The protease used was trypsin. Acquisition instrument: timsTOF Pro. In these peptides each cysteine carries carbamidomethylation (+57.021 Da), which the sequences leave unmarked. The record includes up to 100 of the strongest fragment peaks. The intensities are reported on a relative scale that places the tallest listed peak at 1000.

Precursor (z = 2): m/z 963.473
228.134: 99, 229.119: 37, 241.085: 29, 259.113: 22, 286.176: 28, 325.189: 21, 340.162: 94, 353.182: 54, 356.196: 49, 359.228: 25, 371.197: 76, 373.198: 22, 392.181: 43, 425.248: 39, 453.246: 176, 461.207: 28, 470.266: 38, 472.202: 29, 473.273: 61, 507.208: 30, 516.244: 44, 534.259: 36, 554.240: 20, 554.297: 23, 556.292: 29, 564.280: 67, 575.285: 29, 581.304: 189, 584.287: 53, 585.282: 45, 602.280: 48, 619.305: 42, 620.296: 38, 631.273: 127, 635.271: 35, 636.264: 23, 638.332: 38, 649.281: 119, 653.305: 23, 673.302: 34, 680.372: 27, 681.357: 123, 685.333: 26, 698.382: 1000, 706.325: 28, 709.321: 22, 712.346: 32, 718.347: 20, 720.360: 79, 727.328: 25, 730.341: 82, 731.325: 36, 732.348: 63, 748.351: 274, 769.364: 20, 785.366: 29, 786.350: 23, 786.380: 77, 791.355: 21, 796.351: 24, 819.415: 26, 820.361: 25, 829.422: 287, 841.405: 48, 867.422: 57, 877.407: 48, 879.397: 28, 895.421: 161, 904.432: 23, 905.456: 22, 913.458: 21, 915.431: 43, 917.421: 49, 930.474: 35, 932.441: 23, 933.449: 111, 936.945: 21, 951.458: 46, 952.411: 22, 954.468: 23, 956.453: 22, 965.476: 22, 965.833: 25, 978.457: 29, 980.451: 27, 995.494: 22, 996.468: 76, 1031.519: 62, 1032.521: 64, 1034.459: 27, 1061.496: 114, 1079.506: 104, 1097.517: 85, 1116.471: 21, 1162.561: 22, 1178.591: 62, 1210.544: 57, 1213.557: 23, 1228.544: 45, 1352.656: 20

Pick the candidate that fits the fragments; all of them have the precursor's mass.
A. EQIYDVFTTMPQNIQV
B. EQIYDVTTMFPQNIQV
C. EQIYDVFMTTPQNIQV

Candidate A. The number of matched b and y ions is 15 for A, 9 for B and 11 for C.

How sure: almost certain
Peak annotations:
228.13,y2-H2O
229.12,y2-NH3
241.09,b2-NH3
340.16,PQN internal
353.18,b3-H2O
356.20,QNI internal
359.23,y3
371.20,b3
392.18,IYD internal
453.25,PQNI internal
473.27,y4
516.24,b4-H2O
534.26,b4
581.30,PQNIQ internal
631.27,b5-H2O
649.28,b5
681.36,y6-NH3
698.38,y6
720.36,a6
730.34,b6-H2O
731.33,b6-NH3
748.35,b6
829.42,y7
867.42,a7
877.41,b7-H2O
895.42,b7
930.47,y8
954.47,precursor-H2O++
978.46,b8-H2O
996.47,b8
1031.52,y9
1032.52,y9 13C
1079.51,b9-H2O
1097.52,b9
1178.59,y10
1210.54,b10-H2O
1228.54,b10